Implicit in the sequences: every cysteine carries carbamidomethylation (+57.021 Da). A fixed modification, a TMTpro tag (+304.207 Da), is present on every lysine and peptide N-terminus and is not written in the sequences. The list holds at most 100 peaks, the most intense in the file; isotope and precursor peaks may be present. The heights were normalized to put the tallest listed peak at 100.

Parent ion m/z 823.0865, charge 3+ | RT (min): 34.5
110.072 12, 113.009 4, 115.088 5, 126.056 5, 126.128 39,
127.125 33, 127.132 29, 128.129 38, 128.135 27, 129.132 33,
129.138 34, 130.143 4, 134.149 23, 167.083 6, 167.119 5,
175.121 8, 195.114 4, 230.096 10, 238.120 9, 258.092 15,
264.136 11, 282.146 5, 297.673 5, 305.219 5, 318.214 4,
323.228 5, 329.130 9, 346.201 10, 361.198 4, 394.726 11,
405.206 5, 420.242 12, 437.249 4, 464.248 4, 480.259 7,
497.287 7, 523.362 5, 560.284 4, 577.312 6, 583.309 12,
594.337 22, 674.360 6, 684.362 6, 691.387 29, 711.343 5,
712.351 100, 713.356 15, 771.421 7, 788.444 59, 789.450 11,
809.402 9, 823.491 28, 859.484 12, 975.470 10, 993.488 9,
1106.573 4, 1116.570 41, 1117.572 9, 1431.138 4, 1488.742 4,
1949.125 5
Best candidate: DYEPPSLSSAPCAPPPPPQR
Match confidence: 0.99
Mods: only the fixed ones | Formula: C103[13C]7H168N26[15N]2O34S | Precursor mass error: +8.2 ppm | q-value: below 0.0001 | From protein: Afadin (Afdn, Q9QZQ1) | Position in protein: 1689-1708
Identified fragments: tag reporter = 126.128, tag reporter = 127.125, tag reporter = 127.132, tag reporter = 128.129, tag reporter = 128.135, tag reporter = 129.132, tag reporter = 129.138, tag reporter = 130.143, tag reporter = 134.149, internal PP-CO = 167.119, y1 = 175.121, internal PP = 195.114, internal PC-CO = 230.096, internal PC = 258.092, internal PPS-H2O = 264.136, internal PPS = 282.146, y5++ = 297.673, cleaved tag = 305.219, internal APC = 329.130, y6++ = 346.201, y7++ = 394.726, b1 = 420.242, y4-NH3 = 480.259, y4 = 497.287, y5-NH3 = 577.312, b2 = 583.309, y5 = 594.337, y6-NH3 = 674.360, a3 = 684.362, y6 = 691.387, b3 = 712.351, b3 M+1 = 713.356, y7-NH3 = 771.421, y7 = 788.444, y7 M+1 = 789.450, b4 = 809.402, y8 = 859.484, b6-H2O = 975.470, b6 = 993.488, b7 = 1106.573, y10 = 1116.570, y10 M+1 = 1117.572

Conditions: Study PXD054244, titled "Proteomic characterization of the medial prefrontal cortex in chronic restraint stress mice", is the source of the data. Sample organism: Mus musculus. Medial prefrontal cortex lysed in SDS buffer with protease inhibitors, reduced with DTT, alkylated with iodoacetamide, acetone precipitated, digested, TMT labelled; LC-MS/MS on Orbitrap Fusion Lumos. Recorded for this sample: material: medial prefrontal cortex. Enzymatic digestion was performed using trypsin. Source instrument: Orbitrap Fusion Lumos.